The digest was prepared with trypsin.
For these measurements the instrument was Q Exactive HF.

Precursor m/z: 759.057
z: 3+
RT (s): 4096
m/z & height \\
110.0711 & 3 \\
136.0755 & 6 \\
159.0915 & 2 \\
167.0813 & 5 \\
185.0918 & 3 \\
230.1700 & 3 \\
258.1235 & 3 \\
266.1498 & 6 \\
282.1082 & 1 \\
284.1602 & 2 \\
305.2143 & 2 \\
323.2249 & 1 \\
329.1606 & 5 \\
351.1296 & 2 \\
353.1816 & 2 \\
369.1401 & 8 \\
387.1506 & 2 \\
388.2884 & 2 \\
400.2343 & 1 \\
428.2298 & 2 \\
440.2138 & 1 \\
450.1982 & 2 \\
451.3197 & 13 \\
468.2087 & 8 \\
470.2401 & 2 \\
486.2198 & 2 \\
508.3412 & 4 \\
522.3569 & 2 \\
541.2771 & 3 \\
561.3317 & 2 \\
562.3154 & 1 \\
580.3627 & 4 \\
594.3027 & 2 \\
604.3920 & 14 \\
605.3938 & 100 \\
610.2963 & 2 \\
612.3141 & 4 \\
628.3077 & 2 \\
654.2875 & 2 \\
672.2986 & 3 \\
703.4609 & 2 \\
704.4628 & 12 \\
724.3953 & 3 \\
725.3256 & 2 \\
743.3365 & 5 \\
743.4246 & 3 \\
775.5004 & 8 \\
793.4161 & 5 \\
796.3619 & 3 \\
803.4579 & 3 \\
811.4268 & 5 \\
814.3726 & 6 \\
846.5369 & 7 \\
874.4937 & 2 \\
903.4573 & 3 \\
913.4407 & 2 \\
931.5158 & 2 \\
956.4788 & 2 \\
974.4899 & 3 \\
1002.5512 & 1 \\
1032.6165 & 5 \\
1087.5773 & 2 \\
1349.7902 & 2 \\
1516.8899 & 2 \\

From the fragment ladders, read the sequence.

The precursor ion at m/z 759.057 carries charge 3+, so its neutral mass is 2274.149 Da.

Here is the y series, read from the C-terminus and starting from water plus a proton (19.018):
y1 451.3197: +432.3019 = K(+304.21)
y2 580.3627: +129.0430 = E
y3 743.4246: +163.0619 = Y
y4 903.4573: +160.0327 = C(+57.02)
Whole peptide (MH+) minus the last y ion: 1371.70 = a gap of unknown composition

b series | from N-terminus | start H+ (1.007):
b2 561.3317: +560.3244 = tentatively Q + Q, after taking off the terminal +304.21
b3 724.3953: +163.0636 = Y
b4 811.4268: +87.0315 = S
b5 974.4899: +163.0631 = Y
b6 1087.5773: +113.0874 = L/I

Given the precursor mass, the b ion at 1087.5773 and the y ion at 903.4573 break bonds that are 285.13 apart: tentatively E + R, or V + W, order unknown

These singly charged ions give only part of the sequence: <560.3244>YSYL<285.13>C[+57.0215]YEK[+304.2071]. Mass does not tell L from I, so L stands for either.

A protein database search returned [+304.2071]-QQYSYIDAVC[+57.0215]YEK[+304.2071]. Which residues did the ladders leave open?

560.3244 = [+304.2071]-QQ (calculated 560.324)
285.13 = DAV (calculated 285.132)
Whole peptide: calculated 2274.149 Da, measured 2274.149.

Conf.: firm
What each peak is: 451.3197 is y1 | 580.3627 is y2 | 743.4246 is y3 | 903.4573 is y4 | 561.3317 is b2 | 724.3953 is b3 | 811.4268 is b4 | 974.4899 is b5 | 1087.5773 is b6 | 913.4407 is y12-NH3^2 | 793.4161 is b4-H2O | 956.4788 is b5-H2O | 136.0755 is immonium Y | 305.2143 is whole tag
Probably co-isolated: [+304.2071]-ADALQAGASQFETSAAK[+304.2071], 3+, precursor 758.75. Ions: 522.3569 is y2 | 562.3154 is b3 | 803.4579 is b5 | 874.4937 is b6 | 931.5158 is b7 | 1002.5512 is b8